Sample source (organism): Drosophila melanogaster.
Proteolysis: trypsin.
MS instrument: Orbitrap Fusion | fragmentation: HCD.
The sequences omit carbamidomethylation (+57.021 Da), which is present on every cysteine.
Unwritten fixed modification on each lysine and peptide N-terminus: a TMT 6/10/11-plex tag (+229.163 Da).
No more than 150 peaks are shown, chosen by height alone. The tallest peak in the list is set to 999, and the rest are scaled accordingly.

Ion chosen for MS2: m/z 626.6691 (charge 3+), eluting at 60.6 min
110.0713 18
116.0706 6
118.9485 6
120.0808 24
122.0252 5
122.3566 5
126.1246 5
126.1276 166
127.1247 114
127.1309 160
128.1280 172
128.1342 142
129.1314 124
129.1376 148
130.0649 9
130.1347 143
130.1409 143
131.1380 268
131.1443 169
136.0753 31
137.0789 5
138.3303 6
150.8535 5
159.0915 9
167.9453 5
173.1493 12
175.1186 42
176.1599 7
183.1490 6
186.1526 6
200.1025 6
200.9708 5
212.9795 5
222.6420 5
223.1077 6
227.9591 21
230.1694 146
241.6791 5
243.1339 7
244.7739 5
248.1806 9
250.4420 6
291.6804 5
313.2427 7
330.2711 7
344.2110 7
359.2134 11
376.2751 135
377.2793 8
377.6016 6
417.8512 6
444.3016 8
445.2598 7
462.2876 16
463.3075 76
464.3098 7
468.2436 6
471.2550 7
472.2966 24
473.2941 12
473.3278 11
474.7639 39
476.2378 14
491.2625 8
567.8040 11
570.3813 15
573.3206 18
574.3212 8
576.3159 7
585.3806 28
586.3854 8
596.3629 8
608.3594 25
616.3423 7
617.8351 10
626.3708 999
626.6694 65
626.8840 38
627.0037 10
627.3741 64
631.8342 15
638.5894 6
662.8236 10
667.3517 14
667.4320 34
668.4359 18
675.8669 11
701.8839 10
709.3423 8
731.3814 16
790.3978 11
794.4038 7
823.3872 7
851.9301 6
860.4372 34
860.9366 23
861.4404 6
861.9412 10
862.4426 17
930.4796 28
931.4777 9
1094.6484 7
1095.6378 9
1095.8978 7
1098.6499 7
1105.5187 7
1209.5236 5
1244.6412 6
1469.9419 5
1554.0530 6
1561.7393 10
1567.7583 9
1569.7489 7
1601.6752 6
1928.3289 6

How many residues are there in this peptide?
11 residues long.

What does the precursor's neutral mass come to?
That works out to 1876.985 Da: (m/z − 1.00728) × 3.

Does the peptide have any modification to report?
No.

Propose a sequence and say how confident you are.
MDKDWQAQIER
Conf.: almost certain
Other candidates: n/a

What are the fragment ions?
reporter 126.12, reporter 126.13, reporter 127.12, reporter 127.13, reporter 128.13, reporter 128.13, reporter 129.13, reporter 129.14, reporter 130.13, reporter 130.14, reporter 131.14, reporter 131.14, immonium W 159.09, y1 175.12, tag ion 230.17, b4^2 474.76, b2 476.24, b5^2 567.80, y5 616.34, precursor^3 626.67, precursor^3 isotope 627.00, b6^2 631.83, b7^2 667.35, y9^2 701.88, b8^2 731.38, y7 930.48, y7 isotope 931.48, b6-H2O 1244.64

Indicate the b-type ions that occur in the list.
b2, b4, b5, b6, b7 and b8.

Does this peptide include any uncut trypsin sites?
The number of missed sites is 1: after K3.

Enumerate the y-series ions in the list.
y1, y5, y7 and y9.

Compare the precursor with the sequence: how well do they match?
Calculated m/z 626.6696 implies an error of -0.9 ppm.